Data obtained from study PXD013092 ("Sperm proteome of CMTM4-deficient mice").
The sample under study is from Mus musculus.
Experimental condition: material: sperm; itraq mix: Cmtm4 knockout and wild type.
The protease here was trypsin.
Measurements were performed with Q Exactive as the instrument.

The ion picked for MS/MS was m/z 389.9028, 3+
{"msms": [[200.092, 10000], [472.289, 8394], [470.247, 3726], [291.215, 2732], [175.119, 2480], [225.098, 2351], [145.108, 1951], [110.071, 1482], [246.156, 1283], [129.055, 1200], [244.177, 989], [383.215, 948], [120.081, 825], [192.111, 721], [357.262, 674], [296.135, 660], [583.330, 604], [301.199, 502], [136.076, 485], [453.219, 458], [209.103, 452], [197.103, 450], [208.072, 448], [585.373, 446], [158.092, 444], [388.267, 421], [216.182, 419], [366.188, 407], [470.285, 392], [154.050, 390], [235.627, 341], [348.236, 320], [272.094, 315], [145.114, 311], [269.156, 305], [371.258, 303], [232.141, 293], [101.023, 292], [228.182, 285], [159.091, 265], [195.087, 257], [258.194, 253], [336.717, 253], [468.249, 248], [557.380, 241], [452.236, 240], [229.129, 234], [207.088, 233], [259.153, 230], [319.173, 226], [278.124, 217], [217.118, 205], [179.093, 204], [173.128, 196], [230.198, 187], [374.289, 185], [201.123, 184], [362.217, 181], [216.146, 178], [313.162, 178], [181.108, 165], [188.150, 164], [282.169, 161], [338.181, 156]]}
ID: (+144.10)-VLDIISHAR (0.99)
PTMs: an iTRAQ 4-plex tag on the N-terminus | Molecular formula: C49[13C]3H90N15[15N]O14 | Calculated monoisotopic mass: 1166.6893 Da | Precursor error: -2.4 ppm | Share of listed intensity explained: 58% | Backbone bonds with an ion: 8 of 8 | Organism: Mus musculus | Precursor neutral mass: 1166.687 Da | Order not fixed by the main ion series: none
Matched peaks: 175.119 is y1 | 246.156 is y2 | 383.215 is y3 | 192.111 is y3^2 | 470.247 is y4 | 235.627 is y4^2 | 583.330 is y5 | 244.177 is b1 | 357.262 is b2 | 472.289 is b3 | 585.373 is b4 | 158.092 is y1-17 | 229.129 is y2-17 | 366.188 is y3-17 | 452.236 is y4-18 | 453.219 is y4-17 | 216.182 is a1 | 557.380 is a4 | 173.128 is int(IS-28) | 181.108 is int(HA-28) | 197.103 is int(SH-28) | 201.123 is int(IS) | 207.088 is int(SH-18) | 209.103 is int(HA) | 225.098 is int(SH) | 278.124 is int(SHA-18) | 296.135 is int(SHA) | 338.181 is int(ISH) | 110.071 is immonium H | 145.108 is whole tag